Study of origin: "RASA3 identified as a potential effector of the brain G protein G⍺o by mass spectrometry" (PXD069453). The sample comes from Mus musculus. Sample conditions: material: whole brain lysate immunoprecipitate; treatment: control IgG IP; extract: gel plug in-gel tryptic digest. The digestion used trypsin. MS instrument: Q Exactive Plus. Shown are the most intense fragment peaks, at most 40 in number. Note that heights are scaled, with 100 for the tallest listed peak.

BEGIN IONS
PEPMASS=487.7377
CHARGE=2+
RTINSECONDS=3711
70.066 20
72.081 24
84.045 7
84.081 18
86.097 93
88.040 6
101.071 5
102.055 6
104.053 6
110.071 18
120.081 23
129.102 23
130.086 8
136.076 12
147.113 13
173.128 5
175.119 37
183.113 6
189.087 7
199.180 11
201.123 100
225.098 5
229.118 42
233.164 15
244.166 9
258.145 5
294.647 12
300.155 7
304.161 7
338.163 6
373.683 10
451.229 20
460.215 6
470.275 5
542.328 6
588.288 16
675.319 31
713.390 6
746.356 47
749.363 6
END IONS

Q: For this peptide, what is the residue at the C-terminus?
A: Arginine, R.

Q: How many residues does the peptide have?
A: It contains 8 residues.

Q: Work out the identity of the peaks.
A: 201.123 (a2), 86.097 (imm. L/I), 746.356 (y6), 229.118 (b2), 175.119 (y1), 675.319 (y5), 120.081 (imm. F), 451.229 (y3), 110.071 (imm. H), 588.288 (y4), 294.647 (y4(2+)), 373.683 (y6(2+)), 304.161 (y2), 84.045 (imm. E-18), 300.155 (b3), 88.040 (a1), 102.055 (imm. E), 338.163 (y5(2+)), 225.098 (int. SH)

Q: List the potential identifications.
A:
- DLASHFER (confidence 99%)

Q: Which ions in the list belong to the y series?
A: y1, y2, y3, y4, y5 and y6.